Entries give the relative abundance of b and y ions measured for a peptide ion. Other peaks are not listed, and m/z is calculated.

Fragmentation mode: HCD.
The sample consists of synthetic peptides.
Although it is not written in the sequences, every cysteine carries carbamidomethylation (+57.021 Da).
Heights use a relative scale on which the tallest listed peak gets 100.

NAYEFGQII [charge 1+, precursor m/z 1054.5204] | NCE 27
478.193 <100> b4
810.342 <79> b7
625.262 <71> b5
923.426 <65> b8
349.151 <58> b3
682.283 <36> b6
186.087 <32> b2

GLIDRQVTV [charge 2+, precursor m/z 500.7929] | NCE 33
830.473 <100> y7
717.389 <83> y6
219.134 <78> y2
782.452 <70> b7
683.383 <53> b6
171.113 <32> b2
118.086 <29> y1
883.500 <26> b8
602.362 <18> y5
555.325 <17> b5
442.253 <4> b8++
284.197 <3> b3
342.195 <3> b6++
391.730 <2> b7++
472.282 <1> y8++

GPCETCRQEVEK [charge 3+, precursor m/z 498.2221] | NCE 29
669.792 <100> y10++
589.777 <36> y9++
155.081 <19> b2
525.256 <19> y8++
147.113 <14> y1
315.112 <7> b3
276.155 <5> y2
375.224 <4> y3
474.732 <4> y7++
559.721 <3> b9++
718.319 <3> y11++

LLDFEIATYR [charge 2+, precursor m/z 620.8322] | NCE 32
1014.489 <100> y8
899.462 <34> y7
623.351 <31> y5
752.394 <29> y6
510.267 <28> y4
227.175 <26> b2
342.202 <22> b3
1127.573 <13> y9
439.230 <9> y3
175.119 <8> y1
618.313 <4> b5
338.182 <3> y2
564.290 <2> y9++

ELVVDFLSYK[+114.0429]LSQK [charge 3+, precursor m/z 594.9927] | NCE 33
967.521 <100> y7
880.489 <35> y6
717.425 <34> y5
475.287 <31> y4
1080.605 <26> y8
362.203 <25> y3
243.134 <24> b2
671.854 <17> y10++
540.806 <13> y8++
721.388 <13> y11++
614.340 <12> y9++
1342.700 <12> y10
147.113 <11> y1
484.264 <10> y7++
440.748 <9> y6++
1227.673 <7> y9
275.171 <6> y2
342.202 <6> b3
770.922 <4> y12++
359.216 <3> y5++
556.298 <3> b5
703.366 <2> b6

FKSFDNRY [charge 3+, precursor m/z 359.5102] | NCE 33
452.225 <100> y3
801.353 <45> y6
567.252 <37> y4
338.182 <26> y2
714.321 <17> y5
182.081 <15> y1
363.203 <13> b3
276.171 <12> b2
465.227 <3> y7++
510.271 <2> b4

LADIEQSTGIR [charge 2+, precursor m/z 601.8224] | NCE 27
790.405 <100> y7
300.155 <91> b3
1018.516 <63> y9
661.363 <58> y6
185.128 <45> b2
533.304 <40> y5
903.489 <25> y8
1089.553 <16> y10
413.239 <14> b4
446.272 <14> y4
345.224 <12> y3
175.119 <10> y1
542.282 <9> b5
452.248 <5> y8++
509.762 <5> y9++
545.280 <5> y10++
395.706 <4> y7++
670.341 <4> b6
288.203 <2> y2
757.373 <2> b7

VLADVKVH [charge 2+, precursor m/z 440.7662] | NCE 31
668.373 <100> y6
213.160 <49> b2
156.077 <37> y1
597.336 <32> y5
255.145 <29> y2
482.309 <29> y4
781.457 <21> y7
383.240 <19> y3
391.232 <18> y7++
334.690 <14> y6++
626.387 <12> b6
399.224 <9> b4
299.171 <5> y5++
241.658 <4> y4++
284.197 <2> b3
725.456 <2> b7